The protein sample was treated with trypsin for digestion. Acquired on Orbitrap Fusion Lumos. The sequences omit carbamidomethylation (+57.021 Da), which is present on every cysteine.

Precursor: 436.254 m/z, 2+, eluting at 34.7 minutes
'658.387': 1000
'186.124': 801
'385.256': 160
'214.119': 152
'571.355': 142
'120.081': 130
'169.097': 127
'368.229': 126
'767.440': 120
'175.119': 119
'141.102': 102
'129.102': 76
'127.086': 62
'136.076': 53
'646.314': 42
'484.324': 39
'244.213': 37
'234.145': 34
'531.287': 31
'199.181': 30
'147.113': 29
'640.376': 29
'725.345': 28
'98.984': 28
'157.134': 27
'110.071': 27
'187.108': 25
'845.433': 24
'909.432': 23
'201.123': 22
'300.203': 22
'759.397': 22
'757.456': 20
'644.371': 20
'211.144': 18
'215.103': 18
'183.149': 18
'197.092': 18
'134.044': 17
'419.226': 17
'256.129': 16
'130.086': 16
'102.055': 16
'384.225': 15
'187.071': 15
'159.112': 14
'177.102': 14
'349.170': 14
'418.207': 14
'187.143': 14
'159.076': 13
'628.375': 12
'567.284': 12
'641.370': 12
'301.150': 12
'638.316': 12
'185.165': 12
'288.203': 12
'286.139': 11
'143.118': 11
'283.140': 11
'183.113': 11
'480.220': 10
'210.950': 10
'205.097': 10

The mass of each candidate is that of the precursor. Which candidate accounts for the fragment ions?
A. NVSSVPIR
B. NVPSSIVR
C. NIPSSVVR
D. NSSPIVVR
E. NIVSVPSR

Option A.

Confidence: 0.99
Annotated peaks: int VS-CO (159.112); int VS-H2O (169.097); y1 (175.119); int PI-CO (183.149); a2 (186.124); int VS (187.108); b2-NH3 (197.092); int PI (211.144); b2 (214.119); b3-H2O (283.140); y2 (288.203); b3 (301.150); y3-NH3 (368.229); y3 (385.256); y4 (484.324); y5 (571.355); y6-H2O (640.376); y6 (658.387); y7 (757.456)